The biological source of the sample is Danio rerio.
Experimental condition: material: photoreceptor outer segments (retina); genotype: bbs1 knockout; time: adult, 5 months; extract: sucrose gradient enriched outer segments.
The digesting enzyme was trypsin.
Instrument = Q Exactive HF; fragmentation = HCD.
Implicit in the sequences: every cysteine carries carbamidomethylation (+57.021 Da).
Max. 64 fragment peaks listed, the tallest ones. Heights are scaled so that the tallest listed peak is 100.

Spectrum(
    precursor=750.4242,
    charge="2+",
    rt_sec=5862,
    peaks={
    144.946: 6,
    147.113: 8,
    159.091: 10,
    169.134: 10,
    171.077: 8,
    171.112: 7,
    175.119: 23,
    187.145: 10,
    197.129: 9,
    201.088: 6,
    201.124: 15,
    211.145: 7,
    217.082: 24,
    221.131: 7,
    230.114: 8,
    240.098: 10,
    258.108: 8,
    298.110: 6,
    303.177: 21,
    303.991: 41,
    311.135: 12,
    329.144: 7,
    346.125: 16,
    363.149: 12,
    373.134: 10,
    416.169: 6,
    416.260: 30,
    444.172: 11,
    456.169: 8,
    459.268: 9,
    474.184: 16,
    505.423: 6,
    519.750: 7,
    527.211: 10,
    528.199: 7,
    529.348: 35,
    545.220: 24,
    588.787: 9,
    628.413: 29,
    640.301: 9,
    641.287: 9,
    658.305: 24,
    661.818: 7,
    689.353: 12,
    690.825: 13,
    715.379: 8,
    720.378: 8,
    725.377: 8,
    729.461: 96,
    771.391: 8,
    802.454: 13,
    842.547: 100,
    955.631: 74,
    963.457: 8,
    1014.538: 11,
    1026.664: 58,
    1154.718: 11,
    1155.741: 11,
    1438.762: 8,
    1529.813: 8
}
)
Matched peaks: 175.119 (y1); 201.124 (internal-TV); 217.082 (b2); 230.114 (internal-EQ-CO); 240.098 (internal-EQ-H2O); 258.108 (internal-EQ); 303.177 (y2); 311.135 (internal-EQA-H2O); 329.144 (internal-EQA); 346.125 (b3); 373.134 (internal-DEQ); 416.260 (y3); 444.172 (internal-DEQA); 456.169 (b4-H2O); 474.184 (b4); 527.211 (b5-H2O); 528.199 (b5-NH3); 529.348 (y4); 545.220 (b5); 628.413 (y5); 640.301 (b6-H2O); 658.305 (b6); 729.461 (y6); 771.391 (b7); 842.547 (y7); 955.631 (y8); 1026.664 (y9); 1154.718 (y10)
Peptide: TDEQALLTVILQR, high, 99%
PTMs: none | Precursor mass error: -1.1 ppm | Explained intensity: 69% | Backbone bonds with an ion: 11 of 12 | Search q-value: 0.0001 | Measured neutral mass: 1498.834 Da